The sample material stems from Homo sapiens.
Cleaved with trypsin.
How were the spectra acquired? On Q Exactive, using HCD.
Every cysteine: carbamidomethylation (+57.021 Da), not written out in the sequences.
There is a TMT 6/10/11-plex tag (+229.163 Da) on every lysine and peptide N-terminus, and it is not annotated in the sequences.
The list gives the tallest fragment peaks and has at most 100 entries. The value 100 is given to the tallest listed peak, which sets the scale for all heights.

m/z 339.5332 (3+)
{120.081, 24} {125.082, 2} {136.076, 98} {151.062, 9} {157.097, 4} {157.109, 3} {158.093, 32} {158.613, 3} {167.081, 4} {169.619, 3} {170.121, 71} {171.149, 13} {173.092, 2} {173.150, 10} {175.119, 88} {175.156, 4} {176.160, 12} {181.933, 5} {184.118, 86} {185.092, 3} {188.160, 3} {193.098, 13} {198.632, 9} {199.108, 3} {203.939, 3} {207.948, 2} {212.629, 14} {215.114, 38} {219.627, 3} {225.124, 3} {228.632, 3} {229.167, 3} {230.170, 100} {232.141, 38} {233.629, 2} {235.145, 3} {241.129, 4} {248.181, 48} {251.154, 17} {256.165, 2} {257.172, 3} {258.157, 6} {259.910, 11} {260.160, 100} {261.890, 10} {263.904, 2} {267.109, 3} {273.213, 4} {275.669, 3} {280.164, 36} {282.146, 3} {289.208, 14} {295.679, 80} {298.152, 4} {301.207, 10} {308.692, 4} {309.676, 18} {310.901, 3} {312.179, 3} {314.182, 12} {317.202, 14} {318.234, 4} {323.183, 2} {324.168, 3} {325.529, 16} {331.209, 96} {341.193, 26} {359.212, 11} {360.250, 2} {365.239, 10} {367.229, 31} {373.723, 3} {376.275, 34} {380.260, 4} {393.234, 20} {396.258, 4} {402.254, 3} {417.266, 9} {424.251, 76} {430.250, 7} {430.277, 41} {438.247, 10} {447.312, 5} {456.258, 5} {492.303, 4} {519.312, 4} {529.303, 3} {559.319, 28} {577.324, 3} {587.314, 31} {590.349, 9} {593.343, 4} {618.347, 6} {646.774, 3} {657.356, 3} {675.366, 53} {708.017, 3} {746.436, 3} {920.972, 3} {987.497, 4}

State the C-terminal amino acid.
Residue: arginine (R).

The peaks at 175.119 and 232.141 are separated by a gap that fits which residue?
The peaks are 57.022 apart, matching glycine (G) with residue mass 57.021.

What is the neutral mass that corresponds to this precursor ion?
1015.578 Da. Working: subtract the proton mass 1.00728 from the m/z, then multiply by 3.

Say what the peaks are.
175.119 y1 +R; 232.141 y2 +G; 331.209 y3 +V; 430.277 y4 +V; 593.343 y5 +Y; 367.229 b1 +H; 184.118 b1++; 424.251 b2 +G; 212.629 b2++; 587.314 b3 +Y; 157.109 y1-H2O; 158.093 y1-NH3; 215.114 y2-NH3; 314.182 y3-NH3; 396.258 a2; 559.319 a3; 157.097 int. VG; 256.165 int. VVG; 136.076 Imm-Y; 230.170 tag ion

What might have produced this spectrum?
HGYVVGR
ID confidence: 0.99

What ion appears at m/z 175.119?
The m/z 175.119 peak is y1, meaning the last residue (R), charge 1+.